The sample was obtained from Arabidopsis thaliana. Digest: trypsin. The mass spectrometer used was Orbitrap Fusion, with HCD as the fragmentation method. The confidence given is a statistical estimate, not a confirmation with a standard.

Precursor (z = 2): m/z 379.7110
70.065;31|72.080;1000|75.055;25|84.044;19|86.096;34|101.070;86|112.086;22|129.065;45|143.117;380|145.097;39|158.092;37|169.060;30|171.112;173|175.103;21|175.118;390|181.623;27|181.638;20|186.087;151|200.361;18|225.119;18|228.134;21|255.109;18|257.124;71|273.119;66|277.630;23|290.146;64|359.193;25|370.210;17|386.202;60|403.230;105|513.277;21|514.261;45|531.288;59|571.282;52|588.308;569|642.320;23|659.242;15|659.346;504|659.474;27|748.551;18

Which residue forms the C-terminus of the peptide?
It is arginine (R).

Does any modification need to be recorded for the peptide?
No modification to report.

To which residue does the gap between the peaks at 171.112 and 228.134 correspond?
Observed 57.022, residue mass 57.021, matched to glycine (G).

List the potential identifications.
VAGQIDR (99%)

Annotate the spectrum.
175.118 is y1; 290.146 is y2; 403.230 is y3; 531.288 is y4; 588.308 is y5; 659.346 is y6; 171.112 is b2; 228.134 is b3; 158.092 is y1-NH3; 273.119 is y2-NH3; 386.202 is y3-NH3; 513.277 is y4-H2O; 514.261 is y4-NH3; 571.282 is y5-NH3; 642.320 is y6-NH3; 143.117 is a2; 129.065 is AG internal; 186.087 is GQ internal; 257.124 is AGQ internal; 370.210 is AGQI internal; 72.080 is V immonium; 84.044 is Q-NH3 immonium; 86.096 is L/I immonium; 101.070 is Q immonium; 112.086 is R-NH3 immonium

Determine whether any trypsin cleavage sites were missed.
No.

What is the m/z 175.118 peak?
m/z 175.118 corresponds to y1, i.e. the last residue (R), charge 1+.